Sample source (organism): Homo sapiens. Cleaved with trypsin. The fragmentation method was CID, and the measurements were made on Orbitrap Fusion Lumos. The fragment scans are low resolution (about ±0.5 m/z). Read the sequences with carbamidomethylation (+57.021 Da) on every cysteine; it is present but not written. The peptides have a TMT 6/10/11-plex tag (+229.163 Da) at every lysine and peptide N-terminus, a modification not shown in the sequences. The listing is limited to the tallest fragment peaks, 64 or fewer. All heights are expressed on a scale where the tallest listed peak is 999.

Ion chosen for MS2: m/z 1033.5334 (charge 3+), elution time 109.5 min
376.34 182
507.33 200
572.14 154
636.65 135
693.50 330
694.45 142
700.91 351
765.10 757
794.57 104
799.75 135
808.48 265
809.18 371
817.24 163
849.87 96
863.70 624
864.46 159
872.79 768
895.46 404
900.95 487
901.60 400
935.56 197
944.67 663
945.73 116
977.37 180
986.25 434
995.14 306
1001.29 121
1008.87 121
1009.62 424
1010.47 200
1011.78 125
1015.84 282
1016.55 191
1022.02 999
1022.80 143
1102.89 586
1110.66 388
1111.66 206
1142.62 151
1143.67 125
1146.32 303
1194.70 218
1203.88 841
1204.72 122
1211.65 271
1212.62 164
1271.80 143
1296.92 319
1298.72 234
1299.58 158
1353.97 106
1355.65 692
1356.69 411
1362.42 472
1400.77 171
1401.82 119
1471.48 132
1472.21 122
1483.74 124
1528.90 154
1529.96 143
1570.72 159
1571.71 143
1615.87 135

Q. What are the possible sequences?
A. KIAELEEEQSQGSTTNSDWMK
Certainty: very high, 99%

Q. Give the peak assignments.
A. 376.34 [y1] | 507.33 [y2] | 572.14 [b6++] | 636.65 [b7++] | 693.50 [y3] | 694.45 [y3 13C] | 700.91 [b8++] | 765.10 [b9++] | 799.75 [b10-H2O++] | 808.48 [y4] | 849.87 [y13++] | 863.70 [b11-H2O++] | 872.79 [b11++] | 895.46 [y5] | 900.95 [b12++] | 935.56 [b13-H2O++] | 944.67 [b13++] | 986.25 [b14-H2O++] | 995.14 [b14++] | 1009.62 [y6] | 1010.47 [y6 13C] | 1102.89 [b16++] | 1110.66 [y7] | 1111.66 [y7 13C] | 1146.32 [b17++] | 1194.70 [y8-NH3 or b18-H2O++] | 1203.88 [b18++] | 1211.65 [y8] | 1212.62 [y8 13C] | 1271.80 [b7] | 1296.92 [b19++] | 1298.72 [y9] | 1299.58 [y9 13C] | 1355.65 [y10] | 1356.69 [y10 13C] | 1362.42 [b20++] | 1400.77 [b8] | 1401.82 [b8 13C] | 1483.74 [y11] | 1528.90 [b9] | 1529.96 [b9 13C] | 1570.72 [y12] | 1571.71 [y12 13C] | 1615.87 [b10]

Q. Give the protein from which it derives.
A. Microtubule-associated protein 1B (MAP1B, P46821), residues 327 to 347.